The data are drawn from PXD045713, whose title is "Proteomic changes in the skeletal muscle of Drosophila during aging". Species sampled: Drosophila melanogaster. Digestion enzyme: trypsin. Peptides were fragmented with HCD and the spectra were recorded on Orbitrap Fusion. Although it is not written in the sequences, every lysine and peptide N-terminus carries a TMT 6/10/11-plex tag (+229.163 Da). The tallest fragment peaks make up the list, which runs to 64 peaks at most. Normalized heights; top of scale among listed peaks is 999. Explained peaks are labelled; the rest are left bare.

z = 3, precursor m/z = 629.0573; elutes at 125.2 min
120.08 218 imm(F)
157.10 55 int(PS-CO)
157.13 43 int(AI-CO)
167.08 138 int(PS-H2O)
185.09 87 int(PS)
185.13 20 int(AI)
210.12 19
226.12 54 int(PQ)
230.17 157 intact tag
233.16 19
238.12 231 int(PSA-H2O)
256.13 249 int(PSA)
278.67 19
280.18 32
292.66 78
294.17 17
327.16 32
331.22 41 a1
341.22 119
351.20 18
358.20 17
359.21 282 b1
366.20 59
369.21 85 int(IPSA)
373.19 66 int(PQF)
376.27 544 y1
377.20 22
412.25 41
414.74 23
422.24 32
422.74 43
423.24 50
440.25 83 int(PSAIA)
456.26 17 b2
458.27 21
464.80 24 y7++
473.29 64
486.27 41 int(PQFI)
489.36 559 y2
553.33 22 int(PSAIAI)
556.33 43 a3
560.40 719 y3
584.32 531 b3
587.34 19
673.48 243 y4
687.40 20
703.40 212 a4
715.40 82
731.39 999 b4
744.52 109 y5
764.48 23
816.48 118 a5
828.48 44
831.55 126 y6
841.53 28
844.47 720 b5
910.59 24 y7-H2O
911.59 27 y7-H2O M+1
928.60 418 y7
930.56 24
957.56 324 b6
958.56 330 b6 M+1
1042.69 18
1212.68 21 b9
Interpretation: EPQFIIPSAIAIK
Certainty: confident
Also possible: none
Theoretical neutral mass: 1884.1490 Da; Explained intensity: 89%; Species: Drosophila melanogaster; Neutral mass: 1884.150 Da